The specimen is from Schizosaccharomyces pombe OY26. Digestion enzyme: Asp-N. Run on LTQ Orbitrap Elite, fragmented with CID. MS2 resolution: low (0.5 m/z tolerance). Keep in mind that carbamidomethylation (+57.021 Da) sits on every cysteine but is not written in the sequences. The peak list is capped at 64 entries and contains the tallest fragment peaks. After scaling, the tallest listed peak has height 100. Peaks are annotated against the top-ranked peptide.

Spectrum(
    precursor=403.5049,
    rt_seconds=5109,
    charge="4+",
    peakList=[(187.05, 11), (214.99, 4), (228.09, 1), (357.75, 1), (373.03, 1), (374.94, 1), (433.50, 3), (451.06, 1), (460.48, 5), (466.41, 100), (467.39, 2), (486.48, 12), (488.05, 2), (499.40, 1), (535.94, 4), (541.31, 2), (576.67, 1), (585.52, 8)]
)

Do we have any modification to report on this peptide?
No modification to report.

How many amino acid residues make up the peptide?
Residues: 14.

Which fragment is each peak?
187.05 is a2 or y3²⁺, 214.99 is b2, 433.50 is y11³⁺, 466.41 is y12³⁺, 486.48 is y8²⁺, 535.94 is y9²⁺, 585.52 is y10²⁺

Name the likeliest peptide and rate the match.
DVVKVVTRNLNKII [99%]

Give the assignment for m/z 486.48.
That peak, m/z 486.48, is y8²⁺: the last 8 residues (TRNLNKII), charge 2+.

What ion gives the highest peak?
m/z 466.41 is due to y12³⁺, that is, the last 12 residues (VKVVTRNLNKII), charge 3+.

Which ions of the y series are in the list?
y8, y9, y10, y11 and y12.

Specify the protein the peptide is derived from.
Ribonucleoside-diphosphate reductase large chain (cdc22, P36602), residues 467 to 480.